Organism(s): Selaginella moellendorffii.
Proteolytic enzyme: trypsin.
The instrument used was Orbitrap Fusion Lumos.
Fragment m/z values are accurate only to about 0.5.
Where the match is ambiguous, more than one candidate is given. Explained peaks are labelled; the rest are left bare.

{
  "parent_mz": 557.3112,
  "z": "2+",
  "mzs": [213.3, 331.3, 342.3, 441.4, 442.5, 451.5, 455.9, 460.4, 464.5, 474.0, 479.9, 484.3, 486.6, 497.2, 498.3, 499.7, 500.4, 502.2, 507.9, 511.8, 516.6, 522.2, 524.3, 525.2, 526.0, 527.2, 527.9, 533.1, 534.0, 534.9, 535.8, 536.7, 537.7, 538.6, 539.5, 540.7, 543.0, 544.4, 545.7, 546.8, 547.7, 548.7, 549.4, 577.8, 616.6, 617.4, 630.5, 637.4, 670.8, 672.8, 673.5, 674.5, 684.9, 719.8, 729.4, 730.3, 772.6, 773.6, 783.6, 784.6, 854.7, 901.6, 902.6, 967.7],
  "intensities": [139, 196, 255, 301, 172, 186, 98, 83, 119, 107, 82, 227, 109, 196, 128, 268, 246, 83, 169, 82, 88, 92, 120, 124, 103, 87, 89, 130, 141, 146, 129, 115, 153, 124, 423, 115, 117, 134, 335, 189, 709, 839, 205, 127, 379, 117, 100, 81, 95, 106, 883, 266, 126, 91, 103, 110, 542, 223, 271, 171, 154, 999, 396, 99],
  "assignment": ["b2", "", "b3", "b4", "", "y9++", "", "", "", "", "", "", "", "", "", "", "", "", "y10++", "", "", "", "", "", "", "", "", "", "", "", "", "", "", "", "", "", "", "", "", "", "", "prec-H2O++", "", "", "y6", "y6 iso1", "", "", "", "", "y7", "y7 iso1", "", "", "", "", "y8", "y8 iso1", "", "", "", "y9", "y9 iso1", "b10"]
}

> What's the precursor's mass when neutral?
With 1.00728 as the proton mass, (m/z − 1.00728) × 2 = 1112.608 Da.

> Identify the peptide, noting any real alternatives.
1. VLEVGPVDASK | almost certain

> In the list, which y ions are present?
y6, y7, y8, y9 and y10.